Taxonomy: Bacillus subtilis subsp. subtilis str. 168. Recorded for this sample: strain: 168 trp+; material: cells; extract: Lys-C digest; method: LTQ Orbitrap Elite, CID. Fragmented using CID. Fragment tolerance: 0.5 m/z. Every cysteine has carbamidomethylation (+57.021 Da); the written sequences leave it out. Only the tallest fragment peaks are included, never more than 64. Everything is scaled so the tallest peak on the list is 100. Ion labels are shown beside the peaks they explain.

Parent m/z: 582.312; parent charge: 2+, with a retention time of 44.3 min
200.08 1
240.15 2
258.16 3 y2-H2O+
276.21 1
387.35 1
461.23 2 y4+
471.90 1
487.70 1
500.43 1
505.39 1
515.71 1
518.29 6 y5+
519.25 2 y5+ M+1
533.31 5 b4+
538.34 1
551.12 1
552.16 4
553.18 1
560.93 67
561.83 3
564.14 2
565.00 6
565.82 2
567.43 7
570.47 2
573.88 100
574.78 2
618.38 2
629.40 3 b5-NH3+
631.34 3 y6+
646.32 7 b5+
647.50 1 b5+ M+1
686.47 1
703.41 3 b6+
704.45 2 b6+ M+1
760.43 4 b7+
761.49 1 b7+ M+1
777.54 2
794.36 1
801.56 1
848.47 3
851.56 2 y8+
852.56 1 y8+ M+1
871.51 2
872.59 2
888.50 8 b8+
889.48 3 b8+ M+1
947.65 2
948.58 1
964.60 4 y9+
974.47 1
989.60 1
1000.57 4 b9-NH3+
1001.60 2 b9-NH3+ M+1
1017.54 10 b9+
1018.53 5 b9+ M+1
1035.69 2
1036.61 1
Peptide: (+43.01)-RLGYIGGQEK [85%]
Modified residues: carbamylation on the N-terminus | Chemical formula: C50H82N16O16 | Calculated mass: 1162.6095 Da | Bonds covered: 8 of 9 | Organism: Bacillus subtilis | Measured neutral mass: 1162.609 Da | Order not shown by the fragments: G3-Y4